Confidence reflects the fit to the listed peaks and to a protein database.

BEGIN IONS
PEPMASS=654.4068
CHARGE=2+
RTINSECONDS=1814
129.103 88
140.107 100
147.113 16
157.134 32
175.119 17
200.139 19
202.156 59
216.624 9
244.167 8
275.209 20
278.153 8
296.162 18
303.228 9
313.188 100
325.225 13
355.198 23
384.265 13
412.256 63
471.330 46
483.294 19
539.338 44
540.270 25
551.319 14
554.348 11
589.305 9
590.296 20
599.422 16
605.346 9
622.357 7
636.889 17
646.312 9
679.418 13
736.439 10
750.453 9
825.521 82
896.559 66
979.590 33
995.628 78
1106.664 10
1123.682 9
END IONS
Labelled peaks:
  147.113 y1 +K
  275.209 y2 +K
  471.330 y4 +PV
  599.422 y5 +K
  825.521 y7 +PE
  896.559 y8 +A
  995.628 y9 +V
  1123.682 y10 +Q
  313.188 b2 +K[+56.0262]Q
  412.256 b3 +V
  483.294 b4 +A
  355.198 b6++ +PE
  129.103 y1-H2O
  1106.664 y10-NH3
  296.162 b2-NH3
  157.134 a1
  384.265 a3
  325.225 internal KPV
  551.319 internal PEKPV
  679.418 internal PEKPVK
Best match: K[+56.0262]QVAPEKPVKK
Assignment confidence: 90%
Alternatives: none
Formula: C60H106N16O16
Calculated monoisotopic mass: 1306.7973 Da
Precursor mass error: +1.4 ppm
Backbone bonds with an ion: 8 of 10
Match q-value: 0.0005
Protein match: Activated RNA polymerase II transcriptional coactivator p15 (SUB1, P53999)
Location: 29-39
Species: Homo sapiens

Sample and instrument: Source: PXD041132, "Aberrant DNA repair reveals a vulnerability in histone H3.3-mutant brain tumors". The sample analysed here came from Homo sapiens. Proteins were digested with trypsin. For these measurements the instrument was Q Exactive HF and fragmentation was done by HCD.